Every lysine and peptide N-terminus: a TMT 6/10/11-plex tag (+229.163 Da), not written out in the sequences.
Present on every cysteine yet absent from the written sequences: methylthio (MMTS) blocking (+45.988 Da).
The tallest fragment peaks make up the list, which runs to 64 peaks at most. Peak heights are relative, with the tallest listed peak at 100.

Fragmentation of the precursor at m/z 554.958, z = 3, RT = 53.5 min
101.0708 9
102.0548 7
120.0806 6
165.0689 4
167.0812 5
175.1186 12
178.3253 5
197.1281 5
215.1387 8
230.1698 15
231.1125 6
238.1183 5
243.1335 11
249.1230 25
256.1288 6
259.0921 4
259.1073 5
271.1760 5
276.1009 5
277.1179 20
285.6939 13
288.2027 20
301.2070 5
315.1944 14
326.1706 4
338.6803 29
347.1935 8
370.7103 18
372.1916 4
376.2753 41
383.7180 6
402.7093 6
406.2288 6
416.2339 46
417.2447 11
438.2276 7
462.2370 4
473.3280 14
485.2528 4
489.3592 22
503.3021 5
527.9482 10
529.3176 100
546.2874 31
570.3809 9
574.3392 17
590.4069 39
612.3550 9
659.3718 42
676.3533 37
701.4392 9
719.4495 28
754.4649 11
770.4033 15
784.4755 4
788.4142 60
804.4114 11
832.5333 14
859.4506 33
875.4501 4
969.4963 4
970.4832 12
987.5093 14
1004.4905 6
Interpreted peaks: y(1) (175.1186) | y(2) (288.2027) | y(3) (417.2447) | y(4) (546.2874) | y(5) (659.3718) | y(6) (788.4142) | y(7) (859.4506) | y(8) (987.5093) | b(1) (301.2070) | b(2) (416.2339) | b(3) (529.3176) | b(4) (676.3533) | b(5) (804.4114) | b(6) (875.4501) | b(7) (1004.4905) | y(2)-NH3 (271.1760) | y(6)-H2O (770.4033) | y(8)-H2O (969.4963) | y(8)-NH3 (970.4832) | y(8)-H2O++ (485.2528) | b(4)-CH4SO (612.3550) | EI-CO internal (215.1387) | EI internal (243.1335) | EE internal (259.0921) | M(+15.99)Q internal (276.1009) | imm(Q) (101.0708) | imm(E) (102.0548) | whole tag (230.1698)
Potential peptides:
1) AN(+0.98)LM(+15.99)QAEIEELR (near certain, 99%)
Chemical formula: C67[13C]4H120N17[15N]O25S
Monoisotopic mass: 1661.8497 Da
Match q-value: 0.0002
Protein: Myosin-4 (Myh4, Q5SX39)
Protein positions: 1682-1693
Species: Mus musculus
Measured neutral mass: 1661.852 Da
Order not shown by the fragments: none

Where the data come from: Sample organism: Mus musculus. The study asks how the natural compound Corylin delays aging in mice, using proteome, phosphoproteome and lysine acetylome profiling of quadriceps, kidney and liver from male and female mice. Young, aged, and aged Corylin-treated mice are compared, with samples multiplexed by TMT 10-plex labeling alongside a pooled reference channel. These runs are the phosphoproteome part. Recorded for this sample: strain: C57BL/6J; material: quadriceps muscle; extract: TiO2 phosphopeptide enrichment (acetyl-lysine flow-through); sex: female; mixed groups: young, aged, aged + Corylin, pooled reference. The proteins were cleaved with trypsin. The measurements were made on Orbitrap Fusion Lumos.